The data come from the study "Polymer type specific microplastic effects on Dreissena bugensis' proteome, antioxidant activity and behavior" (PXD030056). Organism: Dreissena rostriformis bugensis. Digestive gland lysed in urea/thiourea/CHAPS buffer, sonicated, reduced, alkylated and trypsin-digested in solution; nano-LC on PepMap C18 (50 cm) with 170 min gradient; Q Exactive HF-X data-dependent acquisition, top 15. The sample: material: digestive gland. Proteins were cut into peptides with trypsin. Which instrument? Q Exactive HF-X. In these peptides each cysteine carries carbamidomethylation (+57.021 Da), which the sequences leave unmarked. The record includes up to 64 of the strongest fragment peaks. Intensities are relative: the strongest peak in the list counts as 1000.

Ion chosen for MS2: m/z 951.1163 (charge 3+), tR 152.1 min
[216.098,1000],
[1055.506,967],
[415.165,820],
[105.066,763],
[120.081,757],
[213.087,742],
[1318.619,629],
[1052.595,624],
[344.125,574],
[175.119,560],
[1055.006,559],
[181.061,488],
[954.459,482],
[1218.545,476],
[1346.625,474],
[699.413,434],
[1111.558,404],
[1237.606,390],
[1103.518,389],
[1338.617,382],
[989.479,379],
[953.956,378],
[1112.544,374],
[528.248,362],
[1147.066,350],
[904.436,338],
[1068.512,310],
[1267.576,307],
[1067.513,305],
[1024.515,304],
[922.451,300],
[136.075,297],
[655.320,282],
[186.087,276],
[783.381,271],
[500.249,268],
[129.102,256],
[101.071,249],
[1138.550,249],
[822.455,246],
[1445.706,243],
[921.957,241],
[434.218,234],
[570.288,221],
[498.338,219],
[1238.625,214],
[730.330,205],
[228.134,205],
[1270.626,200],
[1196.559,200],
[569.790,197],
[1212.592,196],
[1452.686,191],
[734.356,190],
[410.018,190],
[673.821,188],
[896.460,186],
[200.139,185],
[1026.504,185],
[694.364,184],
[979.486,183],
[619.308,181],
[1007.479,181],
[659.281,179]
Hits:
- SQPDMAIMAVNTFVKDCEDSNPLIR 0.99
Formula: C120H195N33O41S3
Mass error: -2.8 ppm
Explained intensity: 51%
Bond coverage: 15 of 24
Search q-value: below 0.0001
Protein match: Clathrin/coatomer adaptor adaptin-like N-terminal domain-containing protein (DPMN_007527, A0A9D4MTF9)
Location: 66-90
Precursor neutral mass: 2850.327 Da
Identified fragments: imm Q at 101.071 | imm F at 120.081 | y_1 at 175.119 | b_2 at 216.098 | internal PDM at 344.125 | internal PDMA at 415.165 | y_4 at 498.338 | internal PDMAI at 528.248 | y_11 2+ at 673.821 | y_6 at 699.413 | y_15 2+ at 904.436 | y_16 2+ at 953.956 | y_16 2+ 13C at 954.459 | y_17 2+ at 989.479 | y_18 2+ at 1055.006 | y_18 2+ 13C at 1055.506 | y_9 at 1103.518 | y_19 2+ at 1111.558 | y_20-NH3 2+ at 1138.550 | y_20 2+ at 1147.066 | y_21 2+ at 1212.592 | y_10 at 1218.545 | y_23 2+ at 1318.619 | y_11 at 1346.625 | y_12 at 1445.706
Likely co-fragmented peptide: FQEHLQLQNVGINAANIGFSTLTM[Oxidation]ESDKFICVR (4+, m/z 949.97): y_3 at 434.218 | b_5 at 655.320 | b_6 at 783.381 | b_7 at 896.460 | b_8 at 1024.515